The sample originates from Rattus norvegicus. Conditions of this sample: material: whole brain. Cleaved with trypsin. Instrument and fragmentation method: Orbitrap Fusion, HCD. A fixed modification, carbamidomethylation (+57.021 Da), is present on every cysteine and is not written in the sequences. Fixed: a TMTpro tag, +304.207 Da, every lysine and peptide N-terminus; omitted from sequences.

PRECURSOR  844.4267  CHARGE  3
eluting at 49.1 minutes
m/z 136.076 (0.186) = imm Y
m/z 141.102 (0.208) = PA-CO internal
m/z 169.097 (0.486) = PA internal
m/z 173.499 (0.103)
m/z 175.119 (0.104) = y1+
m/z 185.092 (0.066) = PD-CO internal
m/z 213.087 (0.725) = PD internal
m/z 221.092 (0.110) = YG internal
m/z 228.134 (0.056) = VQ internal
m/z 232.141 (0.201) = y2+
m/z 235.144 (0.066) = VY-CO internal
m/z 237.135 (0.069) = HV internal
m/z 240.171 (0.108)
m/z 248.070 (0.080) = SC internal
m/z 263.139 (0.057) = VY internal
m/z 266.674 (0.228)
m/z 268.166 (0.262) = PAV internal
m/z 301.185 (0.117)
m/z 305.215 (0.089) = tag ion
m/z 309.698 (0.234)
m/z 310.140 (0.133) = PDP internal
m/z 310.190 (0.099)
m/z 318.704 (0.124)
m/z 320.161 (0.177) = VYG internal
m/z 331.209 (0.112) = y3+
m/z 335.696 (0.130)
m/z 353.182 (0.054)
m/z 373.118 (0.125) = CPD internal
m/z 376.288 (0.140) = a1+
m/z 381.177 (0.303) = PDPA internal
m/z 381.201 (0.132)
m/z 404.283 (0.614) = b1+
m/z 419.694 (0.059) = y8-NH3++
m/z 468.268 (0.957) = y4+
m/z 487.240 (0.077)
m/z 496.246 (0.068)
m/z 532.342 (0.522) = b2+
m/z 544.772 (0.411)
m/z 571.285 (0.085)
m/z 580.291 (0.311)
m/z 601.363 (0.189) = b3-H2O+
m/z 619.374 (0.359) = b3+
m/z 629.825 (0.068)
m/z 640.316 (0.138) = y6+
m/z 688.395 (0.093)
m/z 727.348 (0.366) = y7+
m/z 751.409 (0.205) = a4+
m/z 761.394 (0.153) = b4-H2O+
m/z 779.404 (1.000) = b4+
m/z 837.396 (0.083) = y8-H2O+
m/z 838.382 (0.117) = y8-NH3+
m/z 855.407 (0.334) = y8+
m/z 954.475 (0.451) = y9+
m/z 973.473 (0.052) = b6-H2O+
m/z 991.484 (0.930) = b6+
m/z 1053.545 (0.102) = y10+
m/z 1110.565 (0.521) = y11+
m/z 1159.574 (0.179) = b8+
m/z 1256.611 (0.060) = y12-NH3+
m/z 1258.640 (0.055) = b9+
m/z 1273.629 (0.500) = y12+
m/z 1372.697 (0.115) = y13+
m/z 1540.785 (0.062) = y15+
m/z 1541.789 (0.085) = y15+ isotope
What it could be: {"VQSCPDPAVYGVVQSGDHVGR": "99%"}
Mods: only the fixed ones; Precursor error: +0.9 ppm; Intensity explained: 83%; Bonds covered: 17 of 20; Protein: (E3-independent) E2 ubiquitin-conjugating enzyme (Ube2o, A0A8I6A0W6); Position in protein: 593-613; Measured neutral mass: 2530.258 Da; Stretches of unproven order: P5-D6, P7-A8, G16-D17